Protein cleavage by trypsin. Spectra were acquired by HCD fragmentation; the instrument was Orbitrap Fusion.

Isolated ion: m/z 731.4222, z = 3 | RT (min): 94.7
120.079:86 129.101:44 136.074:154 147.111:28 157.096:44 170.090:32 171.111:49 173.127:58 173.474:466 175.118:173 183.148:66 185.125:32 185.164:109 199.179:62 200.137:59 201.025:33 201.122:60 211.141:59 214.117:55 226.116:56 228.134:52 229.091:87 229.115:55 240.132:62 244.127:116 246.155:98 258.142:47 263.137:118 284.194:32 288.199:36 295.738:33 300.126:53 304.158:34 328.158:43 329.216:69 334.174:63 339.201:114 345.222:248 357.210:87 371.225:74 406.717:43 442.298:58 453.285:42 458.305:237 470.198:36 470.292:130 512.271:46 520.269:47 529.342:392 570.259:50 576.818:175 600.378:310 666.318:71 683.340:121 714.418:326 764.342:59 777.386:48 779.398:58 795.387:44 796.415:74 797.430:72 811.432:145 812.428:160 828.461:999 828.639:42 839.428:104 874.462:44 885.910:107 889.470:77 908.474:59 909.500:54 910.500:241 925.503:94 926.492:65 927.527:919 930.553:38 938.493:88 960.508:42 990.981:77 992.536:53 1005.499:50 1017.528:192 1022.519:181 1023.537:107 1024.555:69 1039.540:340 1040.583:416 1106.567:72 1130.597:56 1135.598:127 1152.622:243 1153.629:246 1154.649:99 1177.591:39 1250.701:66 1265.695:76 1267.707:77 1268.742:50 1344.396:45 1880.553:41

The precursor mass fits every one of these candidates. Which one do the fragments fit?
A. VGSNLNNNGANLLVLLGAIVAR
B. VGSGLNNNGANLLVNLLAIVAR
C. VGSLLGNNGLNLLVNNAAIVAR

Choose C, VGSLLGNNGLNLLVNNAAIVAR. Tally of matched b and y ions: 7 for A, 7 for B and 17 for C.

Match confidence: 99%
Fragment assignments:
- y1, 175.118
- y2, 246.155
- y3, 345.222
- y4, 458.305
- y5, 529.342
- y6, 600.378
- y7, 714.418
- y8, 828.461
- y9, 927.527
- b2, 157.096
- b3, 244.127
- b4, 357.210
- b5, 470.292
- b9, 812.428
- b10, 925.503
- b11, 1039.540
- b12, 1152.622
- y8-NH3, 811.432
- y9-NH3, 910.500
- y12-NH3, 1250.701
- b3-H2O, 226.116
- b4-H2O, 339.201
- b9-NH3, 795.387
- b10-NH3, 908.474
- b11-NH3, 1022.519
- b12-NH3, 1135.598
- a2, 129.101
- a4, 329.216
- a5, 442.298
- internal LG, 171.111
- internal SL-CO, 173.127
- internal AI, 185.125
- internal LN-CO, 200.137
- internal SL, 201.122
- internal VN, 214.117
- internal LN, 228.134
- internal NN, 229.091
- internal GSL-H2O, 240.132
- internal GSL, 258.142
- internal LLG, 284.194
- internal NNA, 300.126
- internal VNN, 328.158
- internal GSLL, 371.225
- b12 isotope, 1153.629